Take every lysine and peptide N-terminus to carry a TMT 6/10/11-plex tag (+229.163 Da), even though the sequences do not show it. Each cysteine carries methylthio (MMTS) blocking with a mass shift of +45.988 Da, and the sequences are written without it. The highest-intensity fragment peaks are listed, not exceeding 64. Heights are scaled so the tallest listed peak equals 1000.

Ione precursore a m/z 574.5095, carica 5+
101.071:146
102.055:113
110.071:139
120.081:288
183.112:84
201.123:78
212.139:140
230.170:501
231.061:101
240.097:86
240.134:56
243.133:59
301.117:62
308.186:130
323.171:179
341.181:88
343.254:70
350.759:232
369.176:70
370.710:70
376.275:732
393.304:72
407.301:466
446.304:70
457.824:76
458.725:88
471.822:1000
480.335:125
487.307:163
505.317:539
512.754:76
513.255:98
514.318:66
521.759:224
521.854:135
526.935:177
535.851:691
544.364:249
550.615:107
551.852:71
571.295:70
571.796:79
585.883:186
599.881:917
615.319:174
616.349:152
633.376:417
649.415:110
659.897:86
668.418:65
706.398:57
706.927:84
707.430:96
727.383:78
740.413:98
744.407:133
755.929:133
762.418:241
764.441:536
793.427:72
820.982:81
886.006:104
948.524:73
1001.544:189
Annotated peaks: 376.275 -> y1; 505.317 -> y2; 633.376 -> y3; 762.418 -> y4; 521.759 -> y6(2+); 343.254 -> b1; 350.759 -> b2(2+); 407.301 -> b3(2+); 471.822 -> b4(2+); 535.851 -> b5(2+); 599.881 -> b6(2+); 649.415 -> b7(2+); 706.927 -> b8(2+); 764.441 -> b9(2+); 820.982 -> b10(2+); 487.307 -> y2-18; 616.349 -> y3-17; 308.186 -> y3-18(2+); 744.407 -> y4-18; 512.754 -> y6-18(2+); 1001.544 -> y7-98; 755.929 -> b9-17(2+); 948.524 -> b13-98(2+); 231.061 -> int. DD; 243.133 -> int. LE; 101.071 -> imm Q; 102.055 -> imm E; 230.170 -> whole tag; 513.255 -> y6-18(2+) M+1; 707.430 -> b8(2+) M+1
Sequences that fit:
1. IKLEQQVDDLEGS[Phospho]LEQEK, probability 0.99
Calculated monoisotopic mass: 2867.5138 Da; Intensity explained: 70%; Precursor neutral mass: 2867.511 Da

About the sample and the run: Sample source (organism): Mus musculus. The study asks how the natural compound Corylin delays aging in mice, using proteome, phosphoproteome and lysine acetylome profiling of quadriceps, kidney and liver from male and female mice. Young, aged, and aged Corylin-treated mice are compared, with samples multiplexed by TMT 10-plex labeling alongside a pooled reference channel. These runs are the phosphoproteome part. The digest was prepared with trypsin. The instrument in this experiment was Orbitrap Fusion Lumos.